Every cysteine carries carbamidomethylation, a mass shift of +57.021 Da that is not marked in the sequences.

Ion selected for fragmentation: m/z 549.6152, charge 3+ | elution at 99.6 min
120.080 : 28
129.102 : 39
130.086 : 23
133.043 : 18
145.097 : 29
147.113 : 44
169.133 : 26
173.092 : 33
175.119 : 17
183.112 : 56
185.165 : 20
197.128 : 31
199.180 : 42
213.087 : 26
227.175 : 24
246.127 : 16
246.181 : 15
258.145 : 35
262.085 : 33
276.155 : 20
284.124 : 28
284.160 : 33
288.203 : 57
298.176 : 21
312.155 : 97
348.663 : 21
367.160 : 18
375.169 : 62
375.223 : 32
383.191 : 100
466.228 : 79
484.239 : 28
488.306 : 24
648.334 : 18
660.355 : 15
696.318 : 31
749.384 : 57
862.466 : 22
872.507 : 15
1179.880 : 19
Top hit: [+26.0157]-VGEATETALTCLVEK - probable, 90%
PTMs: an acetaldehyde adduct on the N-terminus
Error: +0.3 ppm
Backbone bonds with an ion: 11 of 14
Neutral mass: 1645.824 Da
Stretches of unproven order: V1-G2, E6-A8
What each peak is:
120.080 : 28 "?"
129.102 : 39 "y1-H2O+"
130.086 : 23 "y1-NH3+"
133.043 : 18 "Imm-C(cam)"
145.097 : 29 "int. AT-CO"
147.113 : 44 "y1+"
169.133 : 26 "?"
173.092 : 33 "int. AT"
175.119 : 17 "?"
183.112 : 56 "b2+"
185.165 : 20 "?"
197.128 : 31 "?"
199.180 : 42 "?"
213.087 : 26 "?"
227.175 : 24 "?"
246.127 : 16 "?"
246.181 : 15 "?"
258.145 : 35 "y2-H2O+"
262.085 : 33 "int. TC"
276.155 : 20 "y2+"
284.124 : 28 "?"
284.160 : 33 "a3+"
288.203 : 57 "?"
298.176 : 21 "?"
312.155 : 97 "b3+"
348.663 : 21 "?"
367.160 : 18 "?"
375.169 : 62 "int. LTC"
375.223 : 32 "y3+"
383.191 : 100 "b4+"
466.228 : 79 "b5-H2O+"
484.239 : 28 "b5+"
488.306 : 24 "y4+"
648.334 : 18 "y5+"
660.355 : 15 "?"
696.318 : 31 "b7-H2O+"
749.384 : 57 "y6+"
862.466 : 22 "y7+"
872.507 : 15 "?"
1179.880 : 19 "?"

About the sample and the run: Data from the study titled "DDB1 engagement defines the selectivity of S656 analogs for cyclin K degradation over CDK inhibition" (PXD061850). Sample: Homo sapiens. Sample conditions: strain: OCI-AML5; material: cells. Digestion of the proteins employed trypsin. Fragment spectra were generated by HCD and measured on Q Exactive HF.